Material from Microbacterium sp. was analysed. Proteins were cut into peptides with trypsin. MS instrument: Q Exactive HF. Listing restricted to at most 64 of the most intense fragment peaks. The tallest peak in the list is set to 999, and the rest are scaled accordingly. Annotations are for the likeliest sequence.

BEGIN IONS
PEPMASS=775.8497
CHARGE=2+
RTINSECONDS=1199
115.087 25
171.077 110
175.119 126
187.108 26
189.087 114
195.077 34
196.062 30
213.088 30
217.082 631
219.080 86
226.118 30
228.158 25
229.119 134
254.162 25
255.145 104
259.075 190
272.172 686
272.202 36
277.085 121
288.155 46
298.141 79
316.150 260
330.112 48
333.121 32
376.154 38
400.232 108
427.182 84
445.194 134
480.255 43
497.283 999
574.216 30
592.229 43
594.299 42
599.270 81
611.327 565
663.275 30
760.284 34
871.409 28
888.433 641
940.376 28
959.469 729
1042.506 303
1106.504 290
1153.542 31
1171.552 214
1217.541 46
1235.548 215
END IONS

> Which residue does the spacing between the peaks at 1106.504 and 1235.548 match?
The match is glutamate (E): gap 129.044, residue mass 129.043.

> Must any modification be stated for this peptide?
Yes. Reportable: oxidation on M5.

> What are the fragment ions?
175.119 (y1 +R), 272.172 (y2 +P), 400.232 (y3 +Q), 497.283 (y4 +P), 611.327 (y5 +N), 888.433 (y7 +NY), 959.469 (y8 +A), 1106.504 (y9 +M[+15.9949]), 1235.548 (y10 +E), 217.082 (b2 +TD), 316.150 (b3 +V), 445.194 (b4 +E), 592.229 (b5 +M[+15.9949]), 940.376 (b8 +ANY), 254.162 (y2-H2O), 255.145 (y2-NH3), 480.255 (y4-NH3), 594.299 (y5-NH3), 871.409 (y7-NH3), 1042.506 (y9-CH4SO), 1171.552 (y10-CH4SO), 1217.541 (y10-H2O), 298.141 (b3-H2O), 427.182 (b4-H2O), 574.216 (b5-H2O), 599.270 (b6-CH4SO), 760.284 (b7-NH3), 189.087 (a2), 288.155 (a3), 219.080 (internal M[+15.9949]A), 226.118 (internal PQ), 229.119 (internal VE), 259.075 (internal EM[+15.9949]-H2O), 277.085 (internal EM[+15.9949]), 333.121 (internal M[+15.9949]AN), 376.154 (internal VEM[+15.9949])

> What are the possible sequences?
TDVEM[+15.9949]ANYNPQPR, probability 99%